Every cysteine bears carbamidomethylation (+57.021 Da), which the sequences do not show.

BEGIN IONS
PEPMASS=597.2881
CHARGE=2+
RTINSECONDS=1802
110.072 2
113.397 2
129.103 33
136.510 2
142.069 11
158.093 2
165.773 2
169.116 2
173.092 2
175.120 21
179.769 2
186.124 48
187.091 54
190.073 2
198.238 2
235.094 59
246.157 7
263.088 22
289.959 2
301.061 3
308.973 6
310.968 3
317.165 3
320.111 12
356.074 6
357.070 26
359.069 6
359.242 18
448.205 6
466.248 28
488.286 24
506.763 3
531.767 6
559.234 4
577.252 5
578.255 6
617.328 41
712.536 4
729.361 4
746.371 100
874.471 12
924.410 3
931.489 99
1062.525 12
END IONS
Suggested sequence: MMGKEEEIAR, 99%
Chemical formula: C48H84N14O17S2; Precursor error: +3.0 ppm; Bonds covered: 9 of 9; Protein's organism: Homo sapiens; Measured neutral mass: 1192.562 Da; Order taken from the database: none
Fragment matches: 158.09: y_1-NH3, 175.12: y_1, 186.12: int(GK), 235.09: a_2, 246.16: y_2, 263.09: b_2, 317.17: int(MGK), 320.11: b_3, 359.24: y_3, 448.21: b_4, 466.25: y_8^2+, 488.29: y_4, 531.77: y_9^2+, 559.23: b_5-H2O, 577.25: b_5, 617.33: y_5, 746.37: y_6, 874.47: y_7, 931.49: y_8, 1062.53: y_9

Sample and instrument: Material from Homo sapiens was analysed. Protease for the digest: trypsin. Precursors were fragmented using HCD.